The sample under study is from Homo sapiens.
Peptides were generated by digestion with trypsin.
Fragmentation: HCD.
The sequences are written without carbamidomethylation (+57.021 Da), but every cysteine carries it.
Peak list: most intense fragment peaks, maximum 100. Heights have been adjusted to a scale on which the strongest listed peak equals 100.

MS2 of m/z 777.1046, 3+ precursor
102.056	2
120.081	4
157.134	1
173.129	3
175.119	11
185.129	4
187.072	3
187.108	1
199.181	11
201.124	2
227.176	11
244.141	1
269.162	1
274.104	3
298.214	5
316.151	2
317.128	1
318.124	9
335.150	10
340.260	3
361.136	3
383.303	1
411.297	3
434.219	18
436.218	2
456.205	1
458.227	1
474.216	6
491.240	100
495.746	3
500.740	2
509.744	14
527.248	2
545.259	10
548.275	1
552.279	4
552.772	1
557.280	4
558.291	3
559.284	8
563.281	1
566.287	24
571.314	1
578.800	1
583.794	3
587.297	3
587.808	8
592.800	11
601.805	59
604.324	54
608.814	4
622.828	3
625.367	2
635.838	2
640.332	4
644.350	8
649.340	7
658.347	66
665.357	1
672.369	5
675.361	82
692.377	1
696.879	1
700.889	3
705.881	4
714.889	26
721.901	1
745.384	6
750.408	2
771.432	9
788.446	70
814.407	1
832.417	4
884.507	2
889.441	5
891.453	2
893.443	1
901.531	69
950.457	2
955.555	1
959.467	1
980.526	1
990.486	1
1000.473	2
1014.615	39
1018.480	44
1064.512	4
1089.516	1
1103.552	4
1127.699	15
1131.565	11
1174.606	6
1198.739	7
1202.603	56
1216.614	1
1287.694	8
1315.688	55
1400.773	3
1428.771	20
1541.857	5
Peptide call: SRLSDVSSGELALIILALGVCR (0.99)
Elemental formula: C100H177N29O32S
Theoretical neutral mass: 2328.2835 Da
Precursor mass error: +3.6 ppm
Explained intensity: 90%
Protein match: Transcobalamin-1 (TCN1, P20061)
Position in protein: 85-106
Protein's organism: Homo sapiens
Order not fixed by the main ion series: S1-R2, L3-D5
Peak assignments: y1+ +R at 175.119, y2+ +C at 335.150, y3+ +V at 434.219, y4+ +G at 491.240, y5+ +L at 604.324, y6+ +A at 675.361, y7+ +L at 788.446, y8+ +I at 901.531, y9+ +I at 1014.615, y10+ +L at 1127.699, y11+ +A at 1198.739, b2+ +SR at 244.141, b5+ +LSD at 559.284, b6+ +V at 658.347, b7+ +S at 745.384, b8+ +S at 832.417, b9+ +G at 889.441, b10+ +E at 1018.480, b10++ at 509.744, b11+ +L at 1131.565, b11++ at 566.287, b12+ +A at 1202.603, b12++ at 601.805, b13+ +L at 1315.688, b14+ +I at 1428.771, b14++ at 714.889, b15+ +I at 1541.857, b15++ at 771.432, y2-NH3+ at 318.124, y4-NH3+ at 474.216, y5-NH3+ at 587.297, y8-NH3+ at 884.507, b8-H2O+ at 814.407, b9-H2O++ at 436.218, b10-H2O+ at 1000.473, b10-H2O++ at 500.740, b11-H2O++ at 557.280, b12-H2O++ at 592.800, b13-H2O++ at 649.340, b14-H2O++ at 705.881, a10+ at 990.486, a12+ at 1174.606, a13+ at 1287.694, a14+ at 1400.773, int. LA-CO at 157.134, int. LS-CO at 173.129, int. LA at 185.129, int. GE at 187.072, int. VS at 187.108, int. LI-CO at 199.181, int. LS at 201.124, int. LI at 227.176, int. SGE at 274.104, int. LAL at 298.214, int. LSD at 316.151, int. GVC at 317.128, int. LII at 340.260, int. SSGE at 361.136, int. LALI at 411.297, immonium E at 102.056